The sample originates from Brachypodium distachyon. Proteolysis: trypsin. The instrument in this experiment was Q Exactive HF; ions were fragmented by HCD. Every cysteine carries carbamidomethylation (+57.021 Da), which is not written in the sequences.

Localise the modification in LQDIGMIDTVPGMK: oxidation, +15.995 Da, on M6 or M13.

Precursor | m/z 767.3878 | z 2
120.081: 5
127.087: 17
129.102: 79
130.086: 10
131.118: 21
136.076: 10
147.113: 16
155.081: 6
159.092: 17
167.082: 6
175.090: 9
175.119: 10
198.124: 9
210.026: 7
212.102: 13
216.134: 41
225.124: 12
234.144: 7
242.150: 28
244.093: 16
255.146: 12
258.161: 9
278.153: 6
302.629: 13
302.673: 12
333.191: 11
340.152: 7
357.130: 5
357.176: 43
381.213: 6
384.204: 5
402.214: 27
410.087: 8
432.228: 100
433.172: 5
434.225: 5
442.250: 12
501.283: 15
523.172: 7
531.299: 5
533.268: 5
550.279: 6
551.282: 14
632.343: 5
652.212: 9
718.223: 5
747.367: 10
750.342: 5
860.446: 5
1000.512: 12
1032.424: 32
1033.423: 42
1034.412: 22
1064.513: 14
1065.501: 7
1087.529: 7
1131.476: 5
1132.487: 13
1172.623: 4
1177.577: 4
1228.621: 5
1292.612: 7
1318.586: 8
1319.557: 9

Evidence: y2 at 278.153, y4 at 432.228 and y7 at 747.367. Fits M6. Does not fit M13. site: M6 | peptide: LQDIGM[+15.9949]IDTVPGMK.

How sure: 0.99
Fragment annotation:
129.10 → y1-H2O
130.09 → y1-NH3
147.11 → y1
225.12 → b2-NH3
242.15 → b2
278.15 → y2
340.15 → b3-NH3
357.18 → b3
432.23 → y4
433.17 → int(DIGM[+15.9949])
531.30 → y5
632.34 → y6
747.37 → y7
860.45 → y8
1000.51 → y10-CH4SO
1064.51 → y10
1177.58 → y11
1228.62 → y12-CH4SO
1292.61 → y12